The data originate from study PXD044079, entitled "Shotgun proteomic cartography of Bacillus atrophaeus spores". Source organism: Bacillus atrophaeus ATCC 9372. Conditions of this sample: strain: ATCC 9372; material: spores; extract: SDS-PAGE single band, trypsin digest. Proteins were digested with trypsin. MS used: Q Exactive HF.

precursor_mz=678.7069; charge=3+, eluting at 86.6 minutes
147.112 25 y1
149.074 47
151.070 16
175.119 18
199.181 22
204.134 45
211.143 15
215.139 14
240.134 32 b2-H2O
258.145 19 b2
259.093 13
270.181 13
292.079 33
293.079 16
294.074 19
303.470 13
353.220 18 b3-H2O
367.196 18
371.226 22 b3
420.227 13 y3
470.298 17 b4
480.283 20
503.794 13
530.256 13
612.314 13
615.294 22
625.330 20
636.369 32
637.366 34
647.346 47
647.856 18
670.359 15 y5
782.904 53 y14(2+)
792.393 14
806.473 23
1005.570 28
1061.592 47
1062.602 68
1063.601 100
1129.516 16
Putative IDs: {"EKLVPLAEQGADIHIC[Carbamidomethyl]LK": "fairly high"}
Chemical formula: C90H152N24O27S; Calculated monoisotopic mass: 2033.0979 Da; Error: +0.5 ppm; Explained intensity: 20%; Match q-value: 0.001; Source protein: Anti-sigma factor antagonist (BATR1942_21095, A0ABM5M601); Protein's organism: Bacillus atrophaeus; Neutral mass: 2033.099 Da; Stretches of unproven order: E1-K2, P5-I13, H14-I15, C16-L17